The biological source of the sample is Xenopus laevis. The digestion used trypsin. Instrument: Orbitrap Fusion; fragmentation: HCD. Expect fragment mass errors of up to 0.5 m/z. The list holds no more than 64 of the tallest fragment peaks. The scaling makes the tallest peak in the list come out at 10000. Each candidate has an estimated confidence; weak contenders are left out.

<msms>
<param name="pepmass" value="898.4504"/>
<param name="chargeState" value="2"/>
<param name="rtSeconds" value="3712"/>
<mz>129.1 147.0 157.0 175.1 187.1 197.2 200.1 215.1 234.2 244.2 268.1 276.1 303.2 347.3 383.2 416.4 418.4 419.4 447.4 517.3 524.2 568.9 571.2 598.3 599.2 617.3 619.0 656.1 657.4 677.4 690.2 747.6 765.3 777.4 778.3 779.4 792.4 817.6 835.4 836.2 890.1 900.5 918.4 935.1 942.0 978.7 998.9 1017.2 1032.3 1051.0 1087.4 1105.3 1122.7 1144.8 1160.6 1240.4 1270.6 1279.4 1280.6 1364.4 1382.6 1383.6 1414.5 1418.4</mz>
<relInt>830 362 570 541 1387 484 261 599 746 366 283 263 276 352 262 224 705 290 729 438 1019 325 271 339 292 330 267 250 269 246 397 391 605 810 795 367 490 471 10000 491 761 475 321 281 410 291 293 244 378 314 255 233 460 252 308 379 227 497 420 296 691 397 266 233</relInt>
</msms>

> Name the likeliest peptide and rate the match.
LTAQCTTDSNMLVAISK
ID confidence: high

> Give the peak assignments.
a2 = 187.1; y1-H2O = 129.1; y2 = 234.2; y4 = 418.4; y13 = 1382.6; b2 = 215.1; b2-H2O = 197.2; y13 13C = 1383.6; y1 = 147.0; y3 = 347.3; y11-H2O = 1160.6; b3-H2O = 268.1

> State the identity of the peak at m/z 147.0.
m/z 147.0 is due to y1, that is, the last residue (K), charge 1+.

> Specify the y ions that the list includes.
y1, y2, y3, y4 and y13.